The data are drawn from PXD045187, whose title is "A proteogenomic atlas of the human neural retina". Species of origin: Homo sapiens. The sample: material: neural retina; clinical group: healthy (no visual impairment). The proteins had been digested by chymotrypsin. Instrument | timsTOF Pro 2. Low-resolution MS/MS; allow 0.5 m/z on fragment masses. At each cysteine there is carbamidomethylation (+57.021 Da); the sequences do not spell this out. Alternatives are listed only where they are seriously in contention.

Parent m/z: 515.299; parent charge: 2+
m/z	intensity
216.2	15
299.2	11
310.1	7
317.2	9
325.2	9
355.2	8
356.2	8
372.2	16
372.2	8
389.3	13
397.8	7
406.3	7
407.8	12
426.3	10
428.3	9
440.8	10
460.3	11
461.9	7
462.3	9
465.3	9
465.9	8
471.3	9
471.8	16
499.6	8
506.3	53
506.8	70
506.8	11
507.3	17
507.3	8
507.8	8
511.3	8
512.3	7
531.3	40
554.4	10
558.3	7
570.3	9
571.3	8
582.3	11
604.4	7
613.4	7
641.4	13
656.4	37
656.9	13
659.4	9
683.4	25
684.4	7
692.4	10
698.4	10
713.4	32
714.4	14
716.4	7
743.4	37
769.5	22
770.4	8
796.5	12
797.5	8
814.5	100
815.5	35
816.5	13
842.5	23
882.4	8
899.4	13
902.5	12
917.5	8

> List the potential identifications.
SKTGPVAKEL, near certain

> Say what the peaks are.
y3 +KEL 389.3, y4 +A 460.3, y6 +PV 656.4, y7 +G 713.4, y8 +T 814.5, y8^2 407.8, y9^2 +K 471.8, b2 +SK 216.2, b3 +T 317.2, b5 +GP 471.3, b6 +V 570.3, b7 +A 641.4, b8 +K 769.5, y3-NH3 372.2, y8-H2O 796.5, b3-H2O 299.2, a7 613.4, precursor-H2O^2 506.8, y7+i 714.4, b8+i 770.4, y8+i 815.5

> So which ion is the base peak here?
mz=814.5; ion=y8; description=the last 8 residues (TGPVAKEL), charge 1+

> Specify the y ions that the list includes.
y3, y4, y6, y7, y8 and y9.

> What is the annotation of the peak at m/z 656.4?
The ion at m/z 656.4 is y6, corresponding to the last 6 residues (PVAKEL), charge 1+.

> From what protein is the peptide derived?
Adenylyl cyclase-associated protein 1 (CAP1, Q01518), residues 208 to 217.